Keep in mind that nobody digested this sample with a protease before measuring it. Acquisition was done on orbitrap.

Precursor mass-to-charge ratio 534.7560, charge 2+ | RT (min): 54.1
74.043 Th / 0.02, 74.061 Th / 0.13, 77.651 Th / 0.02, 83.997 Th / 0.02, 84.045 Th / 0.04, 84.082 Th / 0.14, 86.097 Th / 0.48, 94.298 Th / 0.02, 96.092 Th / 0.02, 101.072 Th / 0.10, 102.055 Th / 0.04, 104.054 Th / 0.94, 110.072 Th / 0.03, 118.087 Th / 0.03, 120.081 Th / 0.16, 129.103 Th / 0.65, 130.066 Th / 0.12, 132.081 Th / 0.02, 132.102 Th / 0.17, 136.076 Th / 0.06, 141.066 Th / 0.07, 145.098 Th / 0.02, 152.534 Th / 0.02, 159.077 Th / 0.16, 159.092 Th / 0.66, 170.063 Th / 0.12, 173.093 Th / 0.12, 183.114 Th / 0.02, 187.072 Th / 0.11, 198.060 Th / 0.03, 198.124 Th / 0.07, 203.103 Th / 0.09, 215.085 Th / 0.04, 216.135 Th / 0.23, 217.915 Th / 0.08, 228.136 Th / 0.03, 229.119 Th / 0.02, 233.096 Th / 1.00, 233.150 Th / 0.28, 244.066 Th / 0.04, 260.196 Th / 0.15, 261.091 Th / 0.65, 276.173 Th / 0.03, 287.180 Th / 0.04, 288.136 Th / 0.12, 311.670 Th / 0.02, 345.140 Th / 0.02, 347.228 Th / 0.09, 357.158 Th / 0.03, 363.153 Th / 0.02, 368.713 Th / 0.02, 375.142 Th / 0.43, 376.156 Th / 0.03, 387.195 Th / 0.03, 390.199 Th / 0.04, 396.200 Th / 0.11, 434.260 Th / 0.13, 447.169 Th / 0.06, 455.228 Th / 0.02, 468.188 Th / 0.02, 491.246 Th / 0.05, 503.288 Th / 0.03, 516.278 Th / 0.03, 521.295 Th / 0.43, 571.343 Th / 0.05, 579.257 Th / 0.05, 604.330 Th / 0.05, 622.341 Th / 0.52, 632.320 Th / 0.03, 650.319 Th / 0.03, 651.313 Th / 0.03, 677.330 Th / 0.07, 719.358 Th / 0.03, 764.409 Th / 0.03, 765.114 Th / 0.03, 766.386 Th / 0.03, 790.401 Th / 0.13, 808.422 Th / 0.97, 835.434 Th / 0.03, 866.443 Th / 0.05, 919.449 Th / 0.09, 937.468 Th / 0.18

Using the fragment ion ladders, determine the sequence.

Neutral mass 1067.497 Da (precursor m/z 534.7560, 2+).

y ions, from the C-terminus, starting at water plus a proton (19.018):
y1 132.102: +113.084 = L/I
y2 260.196: +128.094 = K
y3 347.228: +87.032 = S
y4 434.260: +87.032 = S
y5 521.295: +87.035 = S
y6 622.341: +101.046 = T
y7 808.422: +186.081 = W
y8 937.468: +129.046 = E
Spacing between the final y ion and MH+: 131.04 = M

Series: b; read from: N-terminus; start: a proton (1.007):
b2 261.091: +260.084 = tentatively E + M, order unknown
b3 447.169: +186.078 = W

The spectrum is assigned to MEWTSSSKI, calculated mass 1067.496 Da. Caveat: nothing in these steps tells L from I.

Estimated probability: 0.99
Assigned peaks: imm. T = 74.06, imm. E-18 = 84.05, imm. K-17 = 84.08, imm. L/I = 86.10, imm. E = 102.06, imm. M = 104.05, y1 = 132.10, imm. W = 159.09, SK-18 internal = 198.12, SK internal = 216.14, a2 = 233.10, y2 = 260.20, b2 = 261.09, WT internal = 288.14, y6^2 = 311.67, y3 = 347.23, TSSS internal = 363.15, SSSK internal = 390.20, y7-17^2 = 396.20, y4 = 434.26, b3 = 447.17, y5-18 = 503.29, y5 = 521.30, y6-18 = 604.33, y6 = 622.34, y7-18 = 790.40, y7 = 808.42, y8-18 = 919.45, y8 = 937.47